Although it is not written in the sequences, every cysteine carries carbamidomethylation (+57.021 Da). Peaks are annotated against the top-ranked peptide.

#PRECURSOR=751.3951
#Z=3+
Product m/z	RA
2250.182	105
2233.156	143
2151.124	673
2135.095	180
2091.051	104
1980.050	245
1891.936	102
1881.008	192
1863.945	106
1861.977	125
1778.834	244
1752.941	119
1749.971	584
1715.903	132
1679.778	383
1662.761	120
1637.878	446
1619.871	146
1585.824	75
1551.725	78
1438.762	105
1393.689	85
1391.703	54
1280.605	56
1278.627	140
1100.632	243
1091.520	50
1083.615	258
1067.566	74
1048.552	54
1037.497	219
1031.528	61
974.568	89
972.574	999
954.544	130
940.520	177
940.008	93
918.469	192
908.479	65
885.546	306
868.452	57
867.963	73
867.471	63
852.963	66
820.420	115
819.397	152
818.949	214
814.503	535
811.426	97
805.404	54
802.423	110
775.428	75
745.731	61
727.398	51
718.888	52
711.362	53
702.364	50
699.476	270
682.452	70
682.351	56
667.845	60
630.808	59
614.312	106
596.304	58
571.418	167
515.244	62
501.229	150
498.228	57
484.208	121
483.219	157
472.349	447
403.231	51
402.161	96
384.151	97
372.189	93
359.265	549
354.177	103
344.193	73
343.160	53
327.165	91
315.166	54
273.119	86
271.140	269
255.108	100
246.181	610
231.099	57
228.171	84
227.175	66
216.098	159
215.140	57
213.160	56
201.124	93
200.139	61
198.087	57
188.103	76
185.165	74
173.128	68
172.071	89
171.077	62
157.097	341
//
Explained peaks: -
Rank 1: no peptide assigned

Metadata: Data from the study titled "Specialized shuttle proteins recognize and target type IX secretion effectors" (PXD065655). Origin (species): Flavobacterium johnsoniae. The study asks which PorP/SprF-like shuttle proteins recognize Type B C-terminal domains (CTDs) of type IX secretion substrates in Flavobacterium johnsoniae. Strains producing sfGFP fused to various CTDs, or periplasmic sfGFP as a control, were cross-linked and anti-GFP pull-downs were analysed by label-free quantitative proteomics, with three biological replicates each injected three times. Experimental condition: strain: CJ1827 (streptomycin-resistant derivative of ATCC 17061); material: cell lysate; medium: Casitone Yeast Extract (CYE); extract: anti-GFP co-immunoprecipitation after DSSO cross-linking. Protein cleavage by trypsin. The measurements were made on Q Exactive Plus. Processing: isotope clusters collapsed and converted to charge 1; other peaks left as measured.